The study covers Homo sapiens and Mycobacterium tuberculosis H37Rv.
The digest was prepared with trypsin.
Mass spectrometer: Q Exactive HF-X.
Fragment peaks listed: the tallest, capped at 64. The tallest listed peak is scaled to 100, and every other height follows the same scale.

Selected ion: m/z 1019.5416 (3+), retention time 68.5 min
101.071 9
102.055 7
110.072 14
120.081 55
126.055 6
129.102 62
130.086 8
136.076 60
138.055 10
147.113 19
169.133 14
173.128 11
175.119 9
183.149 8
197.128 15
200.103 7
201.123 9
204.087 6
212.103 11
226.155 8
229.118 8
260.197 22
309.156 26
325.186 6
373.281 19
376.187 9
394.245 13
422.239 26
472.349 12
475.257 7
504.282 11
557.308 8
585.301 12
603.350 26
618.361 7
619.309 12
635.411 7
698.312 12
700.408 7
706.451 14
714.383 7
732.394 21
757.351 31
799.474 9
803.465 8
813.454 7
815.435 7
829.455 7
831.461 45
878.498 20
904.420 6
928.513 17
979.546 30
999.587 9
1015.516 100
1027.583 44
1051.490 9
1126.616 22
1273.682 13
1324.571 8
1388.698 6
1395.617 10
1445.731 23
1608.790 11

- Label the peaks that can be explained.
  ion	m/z
y1 +K	147.113
y2 +L	260.197
y3 +I	373.281
y4 +V	472.349
y5 +Y	635.411
y6 +A	706.451
y8 +GD	878.498
y9 +T	979.546
y10 +F	1126.616
y11 +F	1273.682
y12 +D	1388.698
y13 +G	1445.731
y14 +Y	1608.790
y18^2	1015.516
b2 +VE	229.118
b4 +KF	504.282
b5 +D	619.309
b6 +L	732.394
b7 +V	831.461
b8 +P	928.513
b9 +V	1027.583
y1-H2O	129.102
y1-NH3	130.086
y7-H2O	803.465
b6-H2O	714.383
b7-H2O	813.454
a2	201.123
a9	999.587
int. VP-CO	169.133
int. VP	197.128
int. PN	212.103
int. PPN	309.156
int. PNL	325.186
int. FDL	376.187
int. PPNL	422.239
int. FDLV	475.257
int. PPNLY	585.301
int. PVPPNL	618.361
imm(E)	102.055
imm(F)	120.081
imm(Y)	136.076

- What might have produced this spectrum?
  VEKFDLVPVPPNLYGDFFTGDAYVILK (prob. 99%)

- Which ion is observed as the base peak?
  m/z 1015.516 is labelled y18^2, which refers to the last 18 residues (PPNLYGDFFTGDAYVILK), charge 2+.

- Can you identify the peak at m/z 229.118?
  m/z 229.118 corresponds to b2, i.e. the first 2 residues (VE), charge 1+.

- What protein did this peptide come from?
  Gelsolin (GSN, Q3SX14, Bos taurus), residues 22 to 48.